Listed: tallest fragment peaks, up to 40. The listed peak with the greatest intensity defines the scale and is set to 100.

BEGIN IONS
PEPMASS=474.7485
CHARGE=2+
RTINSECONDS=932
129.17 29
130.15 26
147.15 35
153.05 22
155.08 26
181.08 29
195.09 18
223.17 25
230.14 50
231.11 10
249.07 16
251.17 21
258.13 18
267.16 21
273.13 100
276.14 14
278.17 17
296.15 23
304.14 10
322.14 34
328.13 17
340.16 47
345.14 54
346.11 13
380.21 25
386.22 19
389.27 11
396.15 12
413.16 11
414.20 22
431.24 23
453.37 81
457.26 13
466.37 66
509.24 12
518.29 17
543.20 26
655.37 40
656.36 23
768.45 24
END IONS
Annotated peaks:
* 129.17 = y1-H2O
* 147.15 = y1
* 153.05 = a1
* 181.08 = b1
* 258.13 = y2-H2O
* 276.14 = y2 or b2-H2O
* 389.27 = y3
* 413.16 = b3-H2O
* 431.24 = b3
* 518.29 = y4
* 655.37 = y5
* 656.36 = y5 iso1
* 768.45 = y6
Peptide candidates:
  [+43.0058]-HIHELEK - good
Formula: C41H65N13O13
Calculated monoisotopic mass: 947.4825 Da
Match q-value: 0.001
Precursor neutral mass: 947.482 Da
Order taken from the database: L5-E6

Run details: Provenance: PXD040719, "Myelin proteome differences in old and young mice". Taxonomy: Mus musculus. Sample conditions: strain: C57BL/6J; material: sciatic nerve myelin fraction (pooled nerves); extract: myelin isolated by sucrose gradient ultracentrifugation. Proteins were digested with trypsin. Measured on Orbitrap Fusion Lumos (HCD). MS2 resolution: low (0.5 m/z tolerance).